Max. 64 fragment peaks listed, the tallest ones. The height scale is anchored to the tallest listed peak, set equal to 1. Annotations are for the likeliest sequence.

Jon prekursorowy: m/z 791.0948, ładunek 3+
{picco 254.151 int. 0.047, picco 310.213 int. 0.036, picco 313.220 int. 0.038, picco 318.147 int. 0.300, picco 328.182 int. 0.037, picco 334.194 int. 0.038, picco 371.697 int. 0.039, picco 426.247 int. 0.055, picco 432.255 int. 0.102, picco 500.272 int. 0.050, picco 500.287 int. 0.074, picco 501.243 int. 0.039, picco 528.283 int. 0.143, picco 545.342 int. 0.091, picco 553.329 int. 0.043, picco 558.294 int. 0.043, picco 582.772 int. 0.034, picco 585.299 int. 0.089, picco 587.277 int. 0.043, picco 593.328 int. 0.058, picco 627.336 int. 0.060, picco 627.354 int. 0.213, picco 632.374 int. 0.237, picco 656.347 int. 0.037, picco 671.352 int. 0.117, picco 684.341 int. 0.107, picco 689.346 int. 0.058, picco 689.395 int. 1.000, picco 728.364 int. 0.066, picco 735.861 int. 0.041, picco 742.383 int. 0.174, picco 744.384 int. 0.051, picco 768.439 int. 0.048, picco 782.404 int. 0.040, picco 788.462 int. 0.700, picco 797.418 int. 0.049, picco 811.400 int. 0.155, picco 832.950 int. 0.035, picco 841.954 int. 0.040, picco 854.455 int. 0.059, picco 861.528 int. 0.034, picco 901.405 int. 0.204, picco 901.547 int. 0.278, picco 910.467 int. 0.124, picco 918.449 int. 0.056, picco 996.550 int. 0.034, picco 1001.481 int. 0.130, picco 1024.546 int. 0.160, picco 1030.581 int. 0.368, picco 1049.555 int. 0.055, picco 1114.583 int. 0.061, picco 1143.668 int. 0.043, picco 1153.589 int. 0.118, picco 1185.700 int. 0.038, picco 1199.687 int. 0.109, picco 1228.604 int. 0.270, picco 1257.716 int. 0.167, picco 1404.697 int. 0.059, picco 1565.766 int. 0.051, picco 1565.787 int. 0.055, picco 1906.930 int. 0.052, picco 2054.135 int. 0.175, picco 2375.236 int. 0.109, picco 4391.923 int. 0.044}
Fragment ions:
- 432.255: y4
- 545.342: y5
- 632.374: y6
- 689.395: y7
- 788.462: y8
- 901.547: y9
- 1030.581: y10
- 1143.668: y11
- 1257.716: y13
- 2054.135: y20
- 318.147: b3
- 528.283: b5
- 627.354: b6
- 742.383: b7
- 1001.481: b9
- 1228.604: b12
- 254.151: b3-CH4SO
- 500.287: a5
- 310.213: VPI internal
- 684.341: PIVDC[+57.0215]V internal
Sequence: M[+15.9949]AVPIVDC[+57.0215]VLGGIELVGSIVGTR, 75%; else MSVPIVDC[+57.0215]VLGGIELVGSIVGTR, 15%
Different peptides fit this precursor.
Observed mass: 2370.263 Da

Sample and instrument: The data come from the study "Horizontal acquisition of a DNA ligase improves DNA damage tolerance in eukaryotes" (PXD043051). Sample from Adineta vaga. Conditions of this sample: material: whole animal soluble protein extract. The peptides result from digestion with trypsin. What were the spectra measured on? timsTOF Pro.